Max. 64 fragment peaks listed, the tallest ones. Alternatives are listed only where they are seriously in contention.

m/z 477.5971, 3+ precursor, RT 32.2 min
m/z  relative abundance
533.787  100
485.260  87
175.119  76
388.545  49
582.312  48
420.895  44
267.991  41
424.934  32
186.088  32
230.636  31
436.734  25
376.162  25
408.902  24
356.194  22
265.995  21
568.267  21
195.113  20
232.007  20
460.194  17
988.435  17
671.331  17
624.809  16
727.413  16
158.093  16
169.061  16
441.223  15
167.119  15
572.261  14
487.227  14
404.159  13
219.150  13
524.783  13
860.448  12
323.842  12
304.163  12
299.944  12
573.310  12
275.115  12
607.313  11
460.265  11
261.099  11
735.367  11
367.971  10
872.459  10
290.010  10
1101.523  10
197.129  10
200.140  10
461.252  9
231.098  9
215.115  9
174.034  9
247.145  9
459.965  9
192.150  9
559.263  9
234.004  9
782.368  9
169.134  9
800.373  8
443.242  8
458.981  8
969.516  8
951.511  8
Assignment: AVPPPPPVTDERR - confident, 99%
PTMs: none
Molecular formula: C63H103N19O19
Share of listed intensity explained: 44%
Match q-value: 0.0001
From protein: NAD(P)-binding domain-containing protein (CHLRE_06g274650v5, A0A2K3DNJ3)
Location: 586-598
Protein's organism: Chlamydomonas reinhardtii
Measured neutral mass: 1429.769 Da
Order not shown by the fragments: A1-V2, P7-D10, E11-R12
Fragment assignments:
y1	175.12
y3	460.27
y3^2+	230.64
y7	872.46
y7^2+	436.73
y8	969.52
y8^2+	485.26
y9^2+	533.79
y10^2+	582.31
y10^3+	388.55
y11^3+	420.90
y1-17	158.09
y8-18	951.51
y9-18^2+	524.78
y10-18^2+	573.31
int. PPPVTD	607.31

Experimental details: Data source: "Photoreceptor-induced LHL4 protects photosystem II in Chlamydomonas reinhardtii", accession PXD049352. Sample source (organism): Chlamydomonas reinhardtii. The peptides come from proteins digested with trypsin. Which instrument? Orbitrap Exploris 480.